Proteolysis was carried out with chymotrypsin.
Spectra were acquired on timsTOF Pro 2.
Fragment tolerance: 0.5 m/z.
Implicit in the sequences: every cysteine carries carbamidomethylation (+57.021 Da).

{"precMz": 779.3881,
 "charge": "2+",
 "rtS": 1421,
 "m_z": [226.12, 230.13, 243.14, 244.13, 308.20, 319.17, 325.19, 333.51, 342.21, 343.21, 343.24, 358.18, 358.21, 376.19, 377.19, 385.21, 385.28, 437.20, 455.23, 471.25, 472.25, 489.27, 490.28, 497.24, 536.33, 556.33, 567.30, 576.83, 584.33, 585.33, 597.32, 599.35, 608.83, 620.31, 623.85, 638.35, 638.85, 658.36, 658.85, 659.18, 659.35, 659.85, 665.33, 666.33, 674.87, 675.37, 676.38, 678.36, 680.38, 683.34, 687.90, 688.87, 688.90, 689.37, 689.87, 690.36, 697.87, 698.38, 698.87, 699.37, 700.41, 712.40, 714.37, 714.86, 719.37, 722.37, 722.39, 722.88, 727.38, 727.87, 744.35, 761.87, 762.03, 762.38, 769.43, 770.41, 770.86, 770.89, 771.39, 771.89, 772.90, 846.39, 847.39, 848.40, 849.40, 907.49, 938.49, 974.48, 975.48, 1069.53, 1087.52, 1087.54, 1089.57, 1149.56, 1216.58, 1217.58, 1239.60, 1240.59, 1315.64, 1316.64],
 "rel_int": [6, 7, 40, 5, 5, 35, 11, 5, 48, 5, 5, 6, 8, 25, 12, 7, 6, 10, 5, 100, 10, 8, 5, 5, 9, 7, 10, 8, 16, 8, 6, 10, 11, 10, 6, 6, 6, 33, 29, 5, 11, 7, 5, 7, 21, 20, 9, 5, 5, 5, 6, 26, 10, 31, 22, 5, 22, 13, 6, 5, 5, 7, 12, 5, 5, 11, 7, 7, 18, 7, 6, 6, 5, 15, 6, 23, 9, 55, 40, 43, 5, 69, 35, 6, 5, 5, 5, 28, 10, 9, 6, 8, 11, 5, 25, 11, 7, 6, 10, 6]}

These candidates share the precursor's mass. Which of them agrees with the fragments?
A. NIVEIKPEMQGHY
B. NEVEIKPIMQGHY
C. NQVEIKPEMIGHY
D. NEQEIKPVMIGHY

The answer is C. Compare the matched b and y ions: 8 for A, 10 for B, 21 for C and 11 for D.

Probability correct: 99%
Annotation:
226.12: b2-17
243.14: b2
319.17: y2
325.19: b3-17
342.21: b3
358.21: y3-18
376.19: y3
471.25: b4
472.25: b4 isotope
489.27: y4
556.33: a5
567.30: b5-17
584.33: b5
585.33: b5 isotope
608.83: y10^2
620.31: y5
658.36: y11^2
688.87: b12^2
712.40: b6
722.37: y12^2
770.41: prec-18^2
846.39: y7
847.39: y7 isotope
938.49: b8
974.48: y8
975.48: y8 isotope
1069.53: b9
1087.54: y9
1216.58: y10
1217.58: y10 isotope
1239.60: b11
1240.59: b11 isotope
1315.64: y11
1316.64: y11 isotope